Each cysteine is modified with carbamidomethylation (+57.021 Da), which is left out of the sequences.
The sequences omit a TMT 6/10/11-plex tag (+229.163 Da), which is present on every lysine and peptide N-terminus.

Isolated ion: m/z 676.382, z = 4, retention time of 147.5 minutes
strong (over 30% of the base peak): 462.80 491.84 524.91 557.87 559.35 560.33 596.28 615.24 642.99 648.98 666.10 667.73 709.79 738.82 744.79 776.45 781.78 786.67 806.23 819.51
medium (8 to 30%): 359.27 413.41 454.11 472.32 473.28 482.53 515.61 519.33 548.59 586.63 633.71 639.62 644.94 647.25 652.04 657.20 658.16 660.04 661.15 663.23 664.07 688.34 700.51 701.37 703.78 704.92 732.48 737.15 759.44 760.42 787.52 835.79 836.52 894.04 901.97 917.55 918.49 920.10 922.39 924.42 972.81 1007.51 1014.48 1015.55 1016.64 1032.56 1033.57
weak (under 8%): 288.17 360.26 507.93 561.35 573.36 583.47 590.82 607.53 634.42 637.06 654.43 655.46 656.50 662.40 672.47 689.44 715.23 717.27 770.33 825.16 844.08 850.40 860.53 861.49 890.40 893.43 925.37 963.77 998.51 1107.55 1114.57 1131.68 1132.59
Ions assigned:
b12(3+)	524.91
b14(3+)	596.28
y5	559.35
b12(2+)	786.67
b15(3+)	615.24
b6(2+)	462.80
b11(3+)	491.84
b16(3+)	648.98
b19(3+)	744.79
y5+i	560.33
y7	759.44
y4	472.32
y3	359.27
b11(2+)	737.15
b15(2+)	922.39
b6	924.42
y7+i	760.42
y10	1032.56
b5(2+)	413.41
y9	917.55
y10+i	1033.57
b9(2+)	652.04
y10-18	1014.48
b16(2+)	972.81
b7(2+)	519.33
y4+i	473.28
b4	688.34
y9+i	918.49
b3	573.36
y8	860.53
y11	1131.68
y6-18	654.43
y11+i	1132.59
b8(2+)	583.47
b14(2+)	893.43
b4+i	689.44
b6+i	925.37
y3+i	360.26
y2	288.17
Ranked matches: {"ITEDHVIQHGLVVDGTSLSLALR": 0.99}
Calculated monoisotopic mass: 2701.4966 Da
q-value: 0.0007
From protein: Phospholipid-transporting ATPase IF (ATP11B, Q9Y2G3)
Taxon: Homo sapiens
Observed mass: 2701.499 Da
Order taken from the database: I1-E3, G10-L11, S17-L18, L22-R23

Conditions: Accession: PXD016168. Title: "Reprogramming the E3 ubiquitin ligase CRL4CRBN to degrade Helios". Material from Homo sapiens was analysed. Sample conditions: run type: fraction series; strain: Jurkat; material: cells; health: T-cell acute lymphoblastic leukemia cell line; time: 4 hours; tmt channels: vehicle (DMSO) x3, ALV1 1 µM, ALV2 1 µM; fraction: 5. The peptides come from proteins digested with trypsin. Spectra were acquired by CID fragmentation; the instrument was Orbitrap Fusion Lumos. Fragment tolerance: 0.5 m/z.